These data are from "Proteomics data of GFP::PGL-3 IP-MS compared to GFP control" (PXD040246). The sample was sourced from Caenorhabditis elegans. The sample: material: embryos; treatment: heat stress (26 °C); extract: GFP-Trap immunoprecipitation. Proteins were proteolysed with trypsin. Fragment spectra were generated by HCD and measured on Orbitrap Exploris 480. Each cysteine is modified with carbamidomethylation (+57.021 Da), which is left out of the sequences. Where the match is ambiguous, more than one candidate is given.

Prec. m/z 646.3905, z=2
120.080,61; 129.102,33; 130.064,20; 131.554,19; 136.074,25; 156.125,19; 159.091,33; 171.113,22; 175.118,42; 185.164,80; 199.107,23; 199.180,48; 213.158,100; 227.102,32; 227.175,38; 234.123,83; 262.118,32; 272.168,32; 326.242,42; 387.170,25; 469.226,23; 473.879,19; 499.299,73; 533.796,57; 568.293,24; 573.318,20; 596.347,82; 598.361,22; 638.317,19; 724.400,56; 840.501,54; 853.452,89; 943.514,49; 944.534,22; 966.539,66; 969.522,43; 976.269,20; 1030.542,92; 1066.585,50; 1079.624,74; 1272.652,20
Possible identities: {"LVLLEQPNIPR": 0.99}
Modifications: none; Calculated mass: 1290.7660 Da; Precursor error: +0.4 ppm; Intensity explained: 46%; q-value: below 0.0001; From protein: Probable phosphorylase b kinase regulatory subunit alpha (C14B9.8, P34335); Measured neutral mass: 1290.766 Da; Residues whose order the peaks leave open: L1-V2, N8-I9
Peaks accounted for: 175.118 -> y1+ | 185.164 -> a2+ | 199.180 -> int. LL-CO | 213.158 -> b2+ | 227.175 -> int. LL | 272.168 -> y2+ | 326.242 -> b3+ | 499.299 -> y4+ | 596.347 -> y5+ | 724.400 -> y6+ | 853.452 -> y7+ | 966.539 -> y8+ | 1079.624 -> y9+